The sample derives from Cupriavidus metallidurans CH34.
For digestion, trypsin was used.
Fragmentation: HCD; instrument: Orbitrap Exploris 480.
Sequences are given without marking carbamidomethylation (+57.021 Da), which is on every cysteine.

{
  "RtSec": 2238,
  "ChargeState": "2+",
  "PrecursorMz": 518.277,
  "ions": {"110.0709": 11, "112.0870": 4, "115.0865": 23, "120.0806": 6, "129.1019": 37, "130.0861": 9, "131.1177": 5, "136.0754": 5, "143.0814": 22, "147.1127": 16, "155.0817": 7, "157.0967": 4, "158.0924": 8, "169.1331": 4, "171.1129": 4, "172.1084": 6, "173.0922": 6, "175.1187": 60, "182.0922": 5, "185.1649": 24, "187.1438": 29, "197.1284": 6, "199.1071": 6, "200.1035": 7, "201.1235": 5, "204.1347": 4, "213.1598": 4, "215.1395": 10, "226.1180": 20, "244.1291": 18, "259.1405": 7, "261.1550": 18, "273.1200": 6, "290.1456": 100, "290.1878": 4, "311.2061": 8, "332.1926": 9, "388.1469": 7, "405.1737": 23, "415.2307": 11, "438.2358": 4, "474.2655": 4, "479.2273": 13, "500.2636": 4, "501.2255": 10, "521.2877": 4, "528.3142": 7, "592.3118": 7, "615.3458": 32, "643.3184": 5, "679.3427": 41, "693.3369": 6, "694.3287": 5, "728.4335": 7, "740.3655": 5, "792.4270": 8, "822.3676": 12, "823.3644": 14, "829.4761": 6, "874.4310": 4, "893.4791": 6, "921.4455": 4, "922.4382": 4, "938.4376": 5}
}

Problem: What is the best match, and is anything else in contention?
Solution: AATLSIM(+15.99)AGGK 0.99

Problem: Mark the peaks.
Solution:
147.1127 y1
204.1347 y2
261.1550 y3
332.1926 y4
479.2273 y5
592.3118 y6
679.3427 y7
792.4270 y8
893.4791 y9
143.0814 b2
244.1291 b3
129.1019 y1-H2O
130.0861 y1-NH3
415.2307 y5-CH4SO
528.3142 y6-CH4SO
615.3458 y7-CH4SO
728.4335 y8-CH4SO
829.4761 y9-CH4SO
438.2358 y9-H2O 2+
226.1180 b3-H2O
115.0865 a2